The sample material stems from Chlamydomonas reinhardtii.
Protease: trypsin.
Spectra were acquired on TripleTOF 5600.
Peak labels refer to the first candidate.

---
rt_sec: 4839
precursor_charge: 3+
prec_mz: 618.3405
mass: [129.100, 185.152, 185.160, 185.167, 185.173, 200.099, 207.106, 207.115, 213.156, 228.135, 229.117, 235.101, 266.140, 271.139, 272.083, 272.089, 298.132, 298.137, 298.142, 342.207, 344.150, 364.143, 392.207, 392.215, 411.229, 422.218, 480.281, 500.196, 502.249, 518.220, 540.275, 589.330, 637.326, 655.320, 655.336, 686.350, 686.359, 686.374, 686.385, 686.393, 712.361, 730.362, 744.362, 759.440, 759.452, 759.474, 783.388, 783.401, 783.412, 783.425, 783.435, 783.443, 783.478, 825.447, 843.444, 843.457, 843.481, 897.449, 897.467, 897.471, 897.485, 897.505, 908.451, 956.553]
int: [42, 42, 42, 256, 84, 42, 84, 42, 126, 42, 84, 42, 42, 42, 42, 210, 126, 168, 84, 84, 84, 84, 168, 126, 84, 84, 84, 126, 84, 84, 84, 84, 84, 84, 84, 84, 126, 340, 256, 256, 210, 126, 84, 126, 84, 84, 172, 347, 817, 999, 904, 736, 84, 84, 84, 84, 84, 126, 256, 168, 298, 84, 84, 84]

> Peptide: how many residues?
Residue count: 17.

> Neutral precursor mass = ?
In daltons, 1852.000, from (m/z − 1.00728) × 3.

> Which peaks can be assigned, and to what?
185.17 → a2+
213.16 → b2+
298.14 → int. PAE
392.22 → y7++
502.25 → b5+
686.37 → y6+
730.36 → b7+
783.43 → y7+
843.44 → b8+
897.47 → y8+

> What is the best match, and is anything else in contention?
  VLSSDIDLLNPPAELEK - 99%

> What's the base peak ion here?
The peak at m/z 783.425 is assigned to y7+, which represents the last 7 residues (PPAELEK), charge 1+.

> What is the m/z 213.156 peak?
You are looking at b2+ at m/z 213.156, which corresponds to the first 2 residues (VL), charge 1+.